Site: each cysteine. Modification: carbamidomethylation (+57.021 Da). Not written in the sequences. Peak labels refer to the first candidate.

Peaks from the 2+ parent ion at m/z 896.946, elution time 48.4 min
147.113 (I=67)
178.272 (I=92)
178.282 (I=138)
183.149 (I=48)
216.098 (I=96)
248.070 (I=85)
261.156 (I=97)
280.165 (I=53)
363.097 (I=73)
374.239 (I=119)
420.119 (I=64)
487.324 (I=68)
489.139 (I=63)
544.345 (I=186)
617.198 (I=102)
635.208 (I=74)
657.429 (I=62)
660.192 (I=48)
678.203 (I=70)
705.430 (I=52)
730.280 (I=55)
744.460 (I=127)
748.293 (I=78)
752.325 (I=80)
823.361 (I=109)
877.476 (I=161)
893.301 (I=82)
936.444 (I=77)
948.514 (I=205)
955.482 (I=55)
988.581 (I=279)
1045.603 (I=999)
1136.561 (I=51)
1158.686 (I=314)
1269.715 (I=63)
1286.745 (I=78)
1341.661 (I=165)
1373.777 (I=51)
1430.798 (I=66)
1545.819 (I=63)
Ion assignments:
- 1045.603: y10+
- 1158.686: y11+
- 988.581: y9+
- 544.345: y5+
- 744.460: y7+
- 374.239: y3+
- 617.198: b6-H2O+
- 216.098: internal-SQ
- 248.070: b2+
- 1286.745: y12+
- 748.293: b7+
- 635.208: b6+
- 363.097: b3+
- 487.324: y4+
- 147.113: y1+
- 1430.798: y14+
- 420.119: b4+
- 1269.715: y12-NH3+
- 1545.819: y15+
- 489.139: b5-H2O+
- 657.429: y6+
- 730.280: b7-H2O+
- 1373.777: y13+
Match: SCDGSQIGPFSLGLNLK, 99%
Modifications: only the fixed ones | Chemical formula: C77H125N21O26S | Theoretical neutral mass: 1791.8825 Da | Matched intensity: 67% | Cleavages seen: 13 of 16 | Organism: Homo sapiens | Neutral mass: 1791.877 Da | Order not shown by the fragments: S1-C2, P9-F10, N15-L16
Apparently also in the isolation window: VVQREDVETGLDPLSLLATECTGGK (3+), giving y3+ 261.156, y7+ 752.325, y8+ 823.361, y9+ 936.444, b8+ 955.482, y11+ 1136.561, b12+ 1341.661

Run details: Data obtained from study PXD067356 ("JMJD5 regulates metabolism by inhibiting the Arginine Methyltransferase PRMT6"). The study's record names Homo sapiens and Mus musculus. Proteolysis was carried out with trypsin. Tandem mass spectra were obtained on Orbitrap Fusion Lumos by means of HCD fragmentation.